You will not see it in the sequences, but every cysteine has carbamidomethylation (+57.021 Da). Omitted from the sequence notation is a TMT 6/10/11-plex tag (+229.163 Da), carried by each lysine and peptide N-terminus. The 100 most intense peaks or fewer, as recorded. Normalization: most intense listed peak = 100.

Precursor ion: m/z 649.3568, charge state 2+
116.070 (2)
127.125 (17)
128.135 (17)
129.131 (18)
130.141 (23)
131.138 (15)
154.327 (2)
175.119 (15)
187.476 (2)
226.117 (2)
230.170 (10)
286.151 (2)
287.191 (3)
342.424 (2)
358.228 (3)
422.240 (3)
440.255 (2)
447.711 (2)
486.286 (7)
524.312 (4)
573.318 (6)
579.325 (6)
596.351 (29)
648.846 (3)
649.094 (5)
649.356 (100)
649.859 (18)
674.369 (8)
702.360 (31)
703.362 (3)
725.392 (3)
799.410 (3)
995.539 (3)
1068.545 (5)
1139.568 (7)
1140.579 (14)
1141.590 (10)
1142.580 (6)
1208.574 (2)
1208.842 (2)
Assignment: GAQSEPPVQR (confidence 99%)
Modifications: only the fixed ones
Calculated monoisotopic mass: 1296.6989 Da
Explained intensity: 82%
Bond coverage: 8 of 9
Protein's organism: Gallus gallus
What each peak is: [(649.356, "prec++"), (702.360, "b_5+"), (596.351, "y_5+"), (130.141, "reporter ion"), (129.131, "reporter ion"), (649.859, "prec++ M+1"), (128.135, "reporter ion"), (127.125, "reporter ion"), (131.138, "reporter ion"), (175.119, "y_1+"), (230.170, "whole tag"), (674.369, "a_5+"), (486.286, "b_3+"), (579.325, "y_5-NH3+"), (573.318, "b_4+"), (287.191, "b_1+"), (358.228, "b_2+"), (725.392, "y_6+"), (703.362, "b_5+ M+1"), (422.240, "int PPVQ"), (995.539, "b_8+"), (799.410, "b_6+"), (286.151, "y_2-NH3+")]

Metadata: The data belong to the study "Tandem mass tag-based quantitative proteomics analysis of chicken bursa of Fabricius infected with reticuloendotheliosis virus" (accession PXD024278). The analysed material came from Gallus gallus. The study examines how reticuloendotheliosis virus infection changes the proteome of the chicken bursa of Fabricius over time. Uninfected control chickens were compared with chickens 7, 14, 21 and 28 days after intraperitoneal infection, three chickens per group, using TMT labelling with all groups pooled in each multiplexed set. Recorded for this sample: strain: specific-pathogen-free chicken; material: bursa of Fabricius; fraction: 5. The sample was digested using trypsin. Instrument: Q Exactive Plus; fragmentation: HCD.